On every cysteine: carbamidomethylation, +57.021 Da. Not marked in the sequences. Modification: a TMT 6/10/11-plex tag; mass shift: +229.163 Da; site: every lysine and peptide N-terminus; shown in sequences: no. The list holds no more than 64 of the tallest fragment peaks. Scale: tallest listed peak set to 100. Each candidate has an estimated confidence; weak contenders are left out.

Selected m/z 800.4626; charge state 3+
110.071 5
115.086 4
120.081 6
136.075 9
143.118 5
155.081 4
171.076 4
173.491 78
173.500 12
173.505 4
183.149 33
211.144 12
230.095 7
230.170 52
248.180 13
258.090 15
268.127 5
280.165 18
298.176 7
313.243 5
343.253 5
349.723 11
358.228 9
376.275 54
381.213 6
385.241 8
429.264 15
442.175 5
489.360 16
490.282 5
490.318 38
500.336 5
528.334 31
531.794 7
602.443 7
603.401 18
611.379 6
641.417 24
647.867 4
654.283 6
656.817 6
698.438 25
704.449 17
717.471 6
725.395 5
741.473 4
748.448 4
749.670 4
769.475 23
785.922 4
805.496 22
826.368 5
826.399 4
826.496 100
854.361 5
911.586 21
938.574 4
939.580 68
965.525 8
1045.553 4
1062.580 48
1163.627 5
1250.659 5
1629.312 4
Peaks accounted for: [(376.28, "y1+"), (490.32, "y2+"), (603.40, "y3+"), (704.45, "y4+"), (805.50, "y5+"), (965.53, "y6+"), (1062.58, "y7+"), (531.79, "y7++"), (1163.63, "y8+"), (1250.66, "y9+"), (358.23, "b1+"), (429.26, "b2+"), (528.33, "b3+"), (641.42, "b4+"), (698.44, "b5+"), (769.48, "b6+"), (826.50, "b7+"), (939.58, "b8+"), (1045.55, "y7-NH3+"), (500.34, "a3+"), (911.59, "a8+"), (183.15, "internal LP-CO"), (211.14, "internal LP"), (230.10, "internal PC-CO"), (258.09, "internal PC"), (280.17, "internal PIS-H2O"), (298.18, "internal PIS"), (230.17, "tag ion")]
Shortlist:
1. QAVLGAGLPISTPCTTINK [near certain, 99%]
Mods: only the fixed ones | Molecular formula: C100[13C]8H185N25[15N]2O31S | Calculated monoisotopic mass: 2398.3660 Da | Precursor mass error: +0.0 ppm | Matched intensity: 71% | Protein: Acetyl-CoA acetyltransferase, mitochondrial (ACAT1, A0A4X1UYA3) | Residues: 153-171 | Measured neutral mass: 2398.366 Da

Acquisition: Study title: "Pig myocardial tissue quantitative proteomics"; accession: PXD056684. Material from Sus scrofa domesticus was analysed. Sample details: strain: Large White; material: myocardial tissue. The protease here was trypsin. Mass spectrometer Orbitrap Fusion, fragmentation HCD.